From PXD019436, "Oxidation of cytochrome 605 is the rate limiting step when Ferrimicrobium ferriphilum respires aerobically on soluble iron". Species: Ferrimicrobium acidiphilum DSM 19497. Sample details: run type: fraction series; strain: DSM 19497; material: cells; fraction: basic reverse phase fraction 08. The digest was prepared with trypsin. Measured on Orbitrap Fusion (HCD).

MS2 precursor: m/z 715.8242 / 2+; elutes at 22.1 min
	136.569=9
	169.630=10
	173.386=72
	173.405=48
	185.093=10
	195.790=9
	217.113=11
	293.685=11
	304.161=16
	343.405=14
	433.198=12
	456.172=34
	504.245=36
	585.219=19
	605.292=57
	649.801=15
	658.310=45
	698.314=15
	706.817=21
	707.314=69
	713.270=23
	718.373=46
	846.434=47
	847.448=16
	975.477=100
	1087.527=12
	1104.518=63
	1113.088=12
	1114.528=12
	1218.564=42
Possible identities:
1. DPNEEQLTAQ(deam)ER, secure
Mods: deamidation on Q10; Elemental formula: C57H91N17O26; Explained intensity: 72%; Cleavages seen: 10 of 11; Measured neutral mass: 1429.634 Da; Order taken from the database: E11-R12
Labelled peaks: 304.161 y2, 433.198 y3, 504.245 y4, 605.292 y5, 718.373 y6, 846.434 y7, 975.477 y8, 1104.518 y9, 1218.564 y10, 658.310 y11 2+, 456.172 b4, 585.219 b5, 713.270 b6, 649.801 y11-NH3 2+, 185.093 a2, 706.817 precursor-H2O 2+, 707.314 precursor-NH3 2+